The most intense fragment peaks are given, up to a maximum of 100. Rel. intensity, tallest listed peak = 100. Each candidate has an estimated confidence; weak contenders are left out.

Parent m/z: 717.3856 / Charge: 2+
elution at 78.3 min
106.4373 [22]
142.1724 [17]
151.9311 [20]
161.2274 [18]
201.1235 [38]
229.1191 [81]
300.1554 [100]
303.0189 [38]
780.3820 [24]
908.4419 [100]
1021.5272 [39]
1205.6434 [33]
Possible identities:
1. VEALIQETDFLR (strong, 90%)
Mass error: +0.3 ppm; Explained intensity: 78%; Backbone bonds with an ion: 5 of 11; Residues whose order the peaks leave open: V1-E2, E7-R12
Annotated peaks:
201.12 → a2
229.12 → b2
300.16 → b3
780.38 → y6
908.44 → y7
1021.53 → y8
1205.64 → y10

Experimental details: Sample conditions: organism: soil microbial community; material: topsoil (0-10 cm, composite); extract: SDS boiling extraction, in-gel tryptic digest. Protease for the digest: trypsin. The fragmentation method was HCD, and the measurements were made on Q Exactive.